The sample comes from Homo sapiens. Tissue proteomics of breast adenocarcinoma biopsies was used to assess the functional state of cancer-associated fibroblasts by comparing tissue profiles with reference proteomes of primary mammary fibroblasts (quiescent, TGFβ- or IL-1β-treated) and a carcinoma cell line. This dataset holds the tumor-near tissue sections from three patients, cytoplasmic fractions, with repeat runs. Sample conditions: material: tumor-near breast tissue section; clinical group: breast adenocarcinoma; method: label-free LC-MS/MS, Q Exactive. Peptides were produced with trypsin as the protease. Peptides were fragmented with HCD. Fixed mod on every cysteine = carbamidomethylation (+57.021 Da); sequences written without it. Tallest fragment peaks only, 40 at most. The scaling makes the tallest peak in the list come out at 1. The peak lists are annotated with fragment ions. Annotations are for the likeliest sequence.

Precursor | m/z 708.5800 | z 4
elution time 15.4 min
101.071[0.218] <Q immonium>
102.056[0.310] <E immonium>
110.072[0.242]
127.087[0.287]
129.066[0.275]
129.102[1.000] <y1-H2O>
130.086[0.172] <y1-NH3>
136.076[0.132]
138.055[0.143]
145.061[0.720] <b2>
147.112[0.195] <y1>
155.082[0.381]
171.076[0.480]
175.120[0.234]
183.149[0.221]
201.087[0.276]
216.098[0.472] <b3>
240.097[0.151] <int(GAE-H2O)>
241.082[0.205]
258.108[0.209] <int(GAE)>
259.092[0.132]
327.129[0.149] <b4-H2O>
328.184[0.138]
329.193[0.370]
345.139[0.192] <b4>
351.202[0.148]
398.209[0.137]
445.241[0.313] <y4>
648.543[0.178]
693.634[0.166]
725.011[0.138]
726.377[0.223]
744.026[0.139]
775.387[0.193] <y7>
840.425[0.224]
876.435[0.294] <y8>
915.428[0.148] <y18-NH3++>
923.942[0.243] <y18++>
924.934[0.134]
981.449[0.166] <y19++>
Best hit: SGAEEQGPIDGPSKSGAEEQTSKDSPNK with an M+1 precursor - 90%
Molecular formula: C114H184N34O50
Bond coverage: 9 of 27
From protein: Trans-Golgi network integral membrane protein 2 (TGOLN2, O43493)
Position in protein: 224-251